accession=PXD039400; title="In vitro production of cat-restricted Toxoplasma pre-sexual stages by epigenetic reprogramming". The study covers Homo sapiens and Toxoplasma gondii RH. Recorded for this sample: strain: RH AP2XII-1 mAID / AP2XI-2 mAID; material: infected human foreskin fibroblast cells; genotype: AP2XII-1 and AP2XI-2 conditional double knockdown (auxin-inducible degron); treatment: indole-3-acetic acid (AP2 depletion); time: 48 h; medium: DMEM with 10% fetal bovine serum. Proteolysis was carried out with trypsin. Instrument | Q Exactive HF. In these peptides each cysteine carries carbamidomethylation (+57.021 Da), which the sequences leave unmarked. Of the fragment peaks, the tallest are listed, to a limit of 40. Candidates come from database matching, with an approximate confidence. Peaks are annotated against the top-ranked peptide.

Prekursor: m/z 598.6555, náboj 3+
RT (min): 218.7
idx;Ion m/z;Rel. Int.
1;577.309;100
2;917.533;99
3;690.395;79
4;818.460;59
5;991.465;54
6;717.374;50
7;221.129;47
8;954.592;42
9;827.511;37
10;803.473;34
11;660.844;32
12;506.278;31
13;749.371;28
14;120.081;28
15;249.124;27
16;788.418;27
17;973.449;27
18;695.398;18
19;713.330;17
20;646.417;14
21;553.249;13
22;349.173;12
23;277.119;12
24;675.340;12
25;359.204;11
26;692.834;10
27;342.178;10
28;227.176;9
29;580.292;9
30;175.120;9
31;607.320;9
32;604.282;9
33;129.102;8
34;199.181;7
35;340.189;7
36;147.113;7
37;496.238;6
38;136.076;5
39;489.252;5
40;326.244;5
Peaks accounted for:
120.081,imm F
175.120,y1
199.181,internal-IL-CO
227.176,internal-IL
249.124,internal-FE-CO
277.119,internal-FE
342.178,y3-NH3
349.173,b7-H2O++
359.204,y3
489.252,y4-NH3
496.238,b9++
506.278,y4
577.309,y5
675.340,y12-NH3++
690.395,y6
803.473,y7
973.449,b9-H2O
991.465,b9
Top hit: EKIGTDAFEILAFPSR - strong
PTMs: none
Elemental formula: C82H128N20O25
Monoisotopic mass: 1792.9359 Da
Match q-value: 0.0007
Order taken from the database: E1-E9, P14-S15